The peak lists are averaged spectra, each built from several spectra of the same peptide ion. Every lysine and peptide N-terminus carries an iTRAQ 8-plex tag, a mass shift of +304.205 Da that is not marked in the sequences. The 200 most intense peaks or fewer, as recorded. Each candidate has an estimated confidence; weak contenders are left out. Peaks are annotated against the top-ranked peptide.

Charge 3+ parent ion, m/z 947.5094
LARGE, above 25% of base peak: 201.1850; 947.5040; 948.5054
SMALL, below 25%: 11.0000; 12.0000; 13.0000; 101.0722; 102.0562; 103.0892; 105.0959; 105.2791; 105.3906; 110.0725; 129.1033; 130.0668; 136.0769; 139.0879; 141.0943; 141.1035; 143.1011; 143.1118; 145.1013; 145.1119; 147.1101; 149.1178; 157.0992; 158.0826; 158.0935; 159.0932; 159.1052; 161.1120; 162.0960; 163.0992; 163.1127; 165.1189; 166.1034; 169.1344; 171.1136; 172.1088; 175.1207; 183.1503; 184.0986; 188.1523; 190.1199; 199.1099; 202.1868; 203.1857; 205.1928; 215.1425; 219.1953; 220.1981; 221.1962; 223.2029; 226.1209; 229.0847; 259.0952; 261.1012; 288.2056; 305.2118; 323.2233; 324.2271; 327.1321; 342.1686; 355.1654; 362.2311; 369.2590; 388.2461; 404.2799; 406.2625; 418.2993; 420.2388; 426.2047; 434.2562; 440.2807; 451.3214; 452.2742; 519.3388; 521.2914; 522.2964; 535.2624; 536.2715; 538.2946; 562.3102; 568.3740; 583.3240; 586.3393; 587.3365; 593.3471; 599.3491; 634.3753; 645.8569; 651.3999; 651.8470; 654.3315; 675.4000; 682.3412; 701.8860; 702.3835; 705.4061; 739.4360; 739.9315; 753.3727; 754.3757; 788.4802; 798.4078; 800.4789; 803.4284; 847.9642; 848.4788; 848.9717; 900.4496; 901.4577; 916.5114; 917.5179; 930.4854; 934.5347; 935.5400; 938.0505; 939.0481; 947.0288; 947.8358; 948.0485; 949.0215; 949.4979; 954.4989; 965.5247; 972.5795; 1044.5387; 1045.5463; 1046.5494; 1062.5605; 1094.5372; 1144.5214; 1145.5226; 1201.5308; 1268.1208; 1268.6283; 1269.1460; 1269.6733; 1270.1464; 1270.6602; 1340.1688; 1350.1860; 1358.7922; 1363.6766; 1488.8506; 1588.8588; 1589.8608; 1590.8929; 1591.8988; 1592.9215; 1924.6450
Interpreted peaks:
imm. E 102.0562
y1-NH3 158.0935
imm. W 159.0932
y1 175.1207
y2 288.2056
intact tag 305.2118
b1 406.2625
b2 521.2914
b2 13C 522.2964
b3 634.3753
y6 702.3835
b4 705.4061
y10++ 739.4360
y10++ 13C 739.9315
b5-H2O 800.4789
y7 803.4284
y8 916.5114
y8 13C 917.5179
p+++ 947.5040
p+++ 13C 947.8358
y13++ 954.4989
y9 1045.5463
y9 13C 1046.5494
b7 1062.5605
b9 1363.6766
First choice: TDLALDEWDKEITPSTELR
Estimated probability: 99%
Modified residues: only the fixed ones
Chemical formula: C111[13C]14H202N30[15N]2O42
Intensity explained: 27%
Bonds covered: 13 of 18
Stretches of unproven order: L5-D6, W8-D9, P14-E17

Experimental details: The biological source of the sample is Escherichia coli. Tandem mass spectra were obtained by HCD.